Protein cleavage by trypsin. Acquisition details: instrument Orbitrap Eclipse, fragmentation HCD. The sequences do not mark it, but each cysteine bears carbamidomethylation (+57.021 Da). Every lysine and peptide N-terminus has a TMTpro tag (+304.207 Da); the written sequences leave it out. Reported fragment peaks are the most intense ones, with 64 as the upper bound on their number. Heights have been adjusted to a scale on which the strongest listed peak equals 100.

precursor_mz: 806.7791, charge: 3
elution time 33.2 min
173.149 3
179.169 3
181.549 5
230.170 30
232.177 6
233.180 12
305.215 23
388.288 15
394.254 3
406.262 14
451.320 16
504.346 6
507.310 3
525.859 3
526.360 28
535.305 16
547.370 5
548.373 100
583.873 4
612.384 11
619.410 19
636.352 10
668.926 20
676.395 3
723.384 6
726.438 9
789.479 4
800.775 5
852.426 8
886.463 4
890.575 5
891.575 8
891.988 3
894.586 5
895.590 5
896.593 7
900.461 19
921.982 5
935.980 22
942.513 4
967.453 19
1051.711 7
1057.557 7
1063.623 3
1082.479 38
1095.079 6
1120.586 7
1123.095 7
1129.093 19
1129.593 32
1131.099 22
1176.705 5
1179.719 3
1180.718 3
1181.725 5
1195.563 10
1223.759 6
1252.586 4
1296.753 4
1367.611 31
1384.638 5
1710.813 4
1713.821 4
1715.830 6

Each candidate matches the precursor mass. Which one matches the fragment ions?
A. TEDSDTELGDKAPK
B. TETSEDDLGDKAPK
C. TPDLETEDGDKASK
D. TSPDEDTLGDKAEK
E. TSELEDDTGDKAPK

It's B: TETSEDDLGDKAPK.

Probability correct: 0.99
Peaks accounted for: 548.373 is y2; 1082.479 is b7; 1367.611 is b10; 526.360 is y4^2; 305.215 is intact tag; 935.980 is b12^2; 668.926 is y7^2; 619.410 is y3; 967.453 is b6; 900.461 is b11^2; 451.320 is y1; 535.305 is b2; 406.262 is b1; 612.384 is y6^2; 636.352 is b3; 1195.563 is b8; 726.438 is y8^2; 852.426 is b5; 1051.711 is y4; 1223.759 is y6; 504.346 is internal KA; 723.384 is b4; 800.775 is p-18^3; 583.873 is y5^2; 1252.586 is b9; 942.513 is y12^2; 891.988 is y11^2; 507.310 is a2; 676.395 is internal GDKA